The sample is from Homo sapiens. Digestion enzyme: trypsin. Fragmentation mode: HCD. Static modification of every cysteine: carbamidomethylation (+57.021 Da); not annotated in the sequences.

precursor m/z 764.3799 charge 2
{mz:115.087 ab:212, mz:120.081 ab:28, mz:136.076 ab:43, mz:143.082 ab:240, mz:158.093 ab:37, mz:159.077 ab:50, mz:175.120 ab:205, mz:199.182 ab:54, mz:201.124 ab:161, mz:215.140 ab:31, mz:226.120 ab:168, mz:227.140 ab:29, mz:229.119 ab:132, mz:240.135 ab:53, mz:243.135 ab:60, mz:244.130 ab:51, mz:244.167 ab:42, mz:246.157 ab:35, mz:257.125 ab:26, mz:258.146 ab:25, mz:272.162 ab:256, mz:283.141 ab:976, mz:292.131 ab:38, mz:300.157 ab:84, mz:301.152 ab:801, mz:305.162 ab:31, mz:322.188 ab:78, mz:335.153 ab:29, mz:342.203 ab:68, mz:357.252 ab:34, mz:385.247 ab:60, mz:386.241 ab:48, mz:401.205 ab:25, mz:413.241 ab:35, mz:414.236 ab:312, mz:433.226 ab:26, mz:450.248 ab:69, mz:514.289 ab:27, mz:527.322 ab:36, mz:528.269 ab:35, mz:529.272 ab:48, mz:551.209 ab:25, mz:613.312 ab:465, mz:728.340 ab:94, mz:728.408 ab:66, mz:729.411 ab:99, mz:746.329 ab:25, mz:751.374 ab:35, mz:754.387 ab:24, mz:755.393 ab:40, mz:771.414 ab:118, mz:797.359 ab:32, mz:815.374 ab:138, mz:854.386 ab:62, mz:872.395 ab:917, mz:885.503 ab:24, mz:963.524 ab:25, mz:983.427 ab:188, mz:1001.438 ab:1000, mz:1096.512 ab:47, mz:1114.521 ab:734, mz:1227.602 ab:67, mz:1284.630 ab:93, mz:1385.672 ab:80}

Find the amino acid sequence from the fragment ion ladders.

Precursor at m/z 764.3799 and 2+, hence neutral mass 1526.745 Da.

Take water plus a proton (19.018) as the start and read the y series from the C-terminus:
y1 175.120: +156.102 = R
y2 322.188: +147.068 = F
y3 450.248: +128.060 = Q
y4 613.312: +163.064 = Y
y5 728.340: +115.028 = D
y6 815.374: +87.034 = S
y7 872.395: +57.021 = G
y8 1001.438: +129.043 = E
y9 1114.521: +113.083 = L/I
y10 1227.602: +113.081 = L/I
y11 1284.630: +57.028 = G
y12 1385.672: +101.042 = T
Last y ion to MH+: 142.08 = perhaps A + A

b ladder (N-terminus first), start = proton (1.007):
b(n) 143.082: +142.075 = perhaps A + A
b(n) 244.130: +101.048 = T
b(n) 301.152: +57.022 = G
b(n) 414.236: +113.084 = L/I
b(n) 527.322: +113.086 = L/I

What the steps support is [142.075 Da]TGLLEGSDYQFR; they leave the rest open. Leu and Ile weigh the same, so both are written L.

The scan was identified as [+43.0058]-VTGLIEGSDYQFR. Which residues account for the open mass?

142.075: [+43.0058]-V, 142.074 by calculation
Peptide mass: 1526.737 Da (calculated).

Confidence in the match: 0.99
Fragment assignments:
175.120,y1
322.188,y2
450.248,y3
613.312,y4
728.340,y5
815.374,y6
872.395,y7
1001.438,y8
1114.521,y9
1227.602,y10
1284.630,y11
1385.672,y12
143.082,b1
244.130,b2
301.152,b3
414.236,b4
527.322,b5
158.093,y1-17
305.162,y2-17
433.226,y3-17
797.359,y6-18
854.386,y7-18
983.427,y8-18
1096.512,y9-18
226.120,b2-18
283.141,b3-18
115.087,a1
386.241,a4
159.077,internal-TG
215.140,internal-IE-28
243.135,internal-IE
272.162,internal-TGL
292.131,internal-YQ
300.157,internal-IEG
385.247,internal-TGLI
413.241,internal-GLIE
120.081,imm(F)
136.076,imm(Y)